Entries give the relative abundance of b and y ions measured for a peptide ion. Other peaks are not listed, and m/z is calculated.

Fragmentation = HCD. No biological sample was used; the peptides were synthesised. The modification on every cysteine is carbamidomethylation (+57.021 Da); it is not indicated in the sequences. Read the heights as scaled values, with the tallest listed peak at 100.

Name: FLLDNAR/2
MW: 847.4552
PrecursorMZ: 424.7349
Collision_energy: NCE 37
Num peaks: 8
175.1190 32 y(1)
246.1561 7 y(2)
261.1598 11 b(2)
294.6586 1 y(5)++
360.1990 80 y(3)
475.2259 40 y(4)
588.3100 100 y(5)
701.3940 21 y(6)

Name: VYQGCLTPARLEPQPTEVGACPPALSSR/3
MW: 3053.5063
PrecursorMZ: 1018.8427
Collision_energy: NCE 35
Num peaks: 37
175.1190 17 y(1)
262.1510 7 y(2)
263.1390 18 b(2)
315.6821 6 y(6)++
364.2085 13 y(7)++
391.1976 10 b(3)
448.2191 5 b(4)
462.2671 8 y(4)
533.3042 7 y(5)
608.2497 1 b(5)
630.3569 24 y(6)
721.3588 2 y(14)++
727.4097 100 y(7)
822.3815 2 b(7)
887.4404 31 y(8)
958.4775 20 y(9)
1015.4990 81 y(10)
1033.0284 2 y(19)++
1114.5674 33 y(11)
1117.0734 23 y(21)++
1146.5724 9 b(10)
1167.5972 13 y(22)++
1224.1392 12 y(23)++
1243.6100 13 y(12)
1259.6565 2 b(11)
1304.1545 4 y(24)++
1332.6653 17 y(25)++
1344.6576 9 y(13)
1353.6726 1 b(25)++
1388.6991 20 b(12)
1396.6946 4 y(26)++
1397.1886 4 b(26)++
1441.7104 29 y(14)
1569.7689 2 y(15)
1613.8104 7 b(14)
1666.8218 11 y(16)
1908.9484 2 y(18)

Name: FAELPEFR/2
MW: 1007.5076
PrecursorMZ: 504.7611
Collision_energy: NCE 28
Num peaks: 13
175.1190 3 y(1)
219.1128 51 b(2)
274.6450 10 y(4)++
322.1874 12 y(2)
331.1870 2 y(5)++
348.1554 52 b(3)
431.2269 1 y(7)++
451.2299 2 y(3)
461.2395 9 b(4)
548.2827 100 y(4)
661.3668 33 y(5)
790.4094 65 y(6)
861.4465 22 y(7)

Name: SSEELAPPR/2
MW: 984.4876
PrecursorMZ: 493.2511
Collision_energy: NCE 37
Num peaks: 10
175.0713 17 b(2)
175.1190 34 y(1)
272.1717 12 y(2)
304.1139 8 b(3)
369.2245 100 y(3)
433.1565 11 b(4)
440.2616 88 y(4)
553.3456 63 y(5)
682.3882 46 y(6)
811.4308 19 y(7)

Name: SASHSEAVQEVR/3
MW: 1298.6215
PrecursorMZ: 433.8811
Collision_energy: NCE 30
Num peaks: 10
159.0764 11 b(2)
175.1190 36 y(1)
274.1874 33 y(2)
403.2299 47 y(3)
470.1994 9 b(5)
531.2885 100 y(4)
599.2420 32 b(6)
630.3569 12 y(5)
670.2791 88 b(7)
769.3475 18 b(8)

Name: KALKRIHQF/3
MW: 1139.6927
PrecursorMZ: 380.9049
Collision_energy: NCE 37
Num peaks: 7
166.0863 100 y(1)
294.1448 6 y(2)
424.2849 31 b(7)++
471.2876 11 y(7)++
506.8062 8 y(8)++
700.3889 10 y(5)
828.4839 24 y(6)

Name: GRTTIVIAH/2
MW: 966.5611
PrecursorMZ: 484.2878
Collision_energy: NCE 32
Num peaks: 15
156.0768 100 y(1)
214.1299 2 b(2)
227.1139 29 y(2)
314.6925 1 b(6)++
340.1979 4 y(3)
371.2345 1 b(7)++
416.2252 1 b(4)
439.2664 2 y(4)
529.3093 10 b(5)
552.3504 1 y(5)
628.3777 38 b(6)
653.3981 1 y(6)
741.4617 31 b(7)
754.4457 1 y(7)
812.4988 43 b(8)

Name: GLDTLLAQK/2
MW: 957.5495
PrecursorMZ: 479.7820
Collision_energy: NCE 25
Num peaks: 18
147.1128 6 y(1)
171.1128 38 b(2)
275.1714 5 y(2)
286.1397 12 b(3)
286.6920 1 y(5)++
337.2158 1 y(6)++
346.2085 16 y(3)
387.1874 8 b(4)
394.7292 2 y(7)++
451.2713 1 y(8)++
459.2926 24 y(4)
500.2715 5 b(5)
572.3766 18 y(5)
613.3555 3 b(6)
673.4243 27 y(6)
684.3926 1 b(7)
788.4512 100 y(7)
812.4512 1 b(8)

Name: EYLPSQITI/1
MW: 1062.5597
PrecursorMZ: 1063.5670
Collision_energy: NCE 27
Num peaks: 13
233.1496 2 y(2)
293.1132 11 b(2)
346.2336 1 y(3)
406.1973 7 b(3)
474.2922 4 y(4)
503.2500 2 b(4)
561.3243 1 y(5)
590.2820 2 b(5)
658.3770 100 y(6)
718.3406 27 b(6)
771.4611 18 y(7)
831.4247 23 b(7)
932.4724 6 b(8)

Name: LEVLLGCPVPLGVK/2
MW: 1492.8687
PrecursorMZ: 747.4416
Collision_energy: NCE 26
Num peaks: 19
147.1128 15 y(1)
243.1339 54 b(2)
303.2027 6 y(3)
342.2024 75 b(3)
435.2493 2 y(8)++
455.2864 46 b(4)
513.3395 46 y(5)
520.3021 4 y(10)++
568.3705 16 b(5)
576.8441 5 y(11)++
625.3920 4 b(6)
709.4607 41 y(7)
785.4226 8 b(7)
869.4913 24 y(8)
926.5128 100 y(9)
981.5438 6 b(9)
1039.5969 38 y(10)
1152.6809 16 y(11)
1251.7494 6 y(12)